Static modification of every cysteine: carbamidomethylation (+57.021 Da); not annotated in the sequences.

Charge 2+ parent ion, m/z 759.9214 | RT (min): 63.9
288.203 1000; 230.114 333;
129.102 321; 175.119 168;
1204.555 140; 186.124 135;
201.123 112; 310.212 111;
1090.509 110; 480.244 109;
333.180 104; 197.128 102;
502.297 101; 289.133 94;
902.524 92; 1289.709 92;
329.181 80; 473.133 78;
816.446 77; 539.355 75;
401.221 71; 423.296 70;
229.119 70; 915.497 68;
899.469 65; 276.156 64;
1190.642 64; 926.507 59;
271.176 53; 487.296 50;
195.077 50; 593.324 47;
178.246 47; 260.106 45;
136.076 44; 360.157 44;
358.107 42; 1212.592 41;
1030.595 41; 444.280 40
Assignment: TQVCKPVIIFGKE, firm
Mods: only the fixed ones; Elemental formula: C69H115N17O19S; Mass error: +0.4 ppm; Explained intensity: 27%; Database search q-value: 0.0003; Protein match: Uncharacterized protein (g.21967, A0A1B6GLW6); Cleavage: one end was not made by the enzyme; Stretches of unproven order: T1-Q2, C4-K5, P6-I8, K12-E13
Peak annotations: 230.11 -> b2; 310.21 -> int(PVI); 480.24 -> y4; 333.18 -> y3; 902.52 -> y8; 1289.71 -> y11; 329.18 -> b3; 423.30 -> int(PVII); 276.16 -> y2; 1190.64 -> y10; 926.51 -> b8; 593.32 -> y5

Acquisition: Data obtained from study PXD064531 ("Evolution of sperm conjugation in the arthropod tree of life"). Conditions of this sample: organism: Cuerna striata; material: spermatostyles (pooled from several males); extract: SDS-PAGE gel slice, in-gel tryptic digest; fraction: gel slice 4. Enzyme: trypsin. Tandem mass spectra were obtained on Orbitrap Fusion Lumos.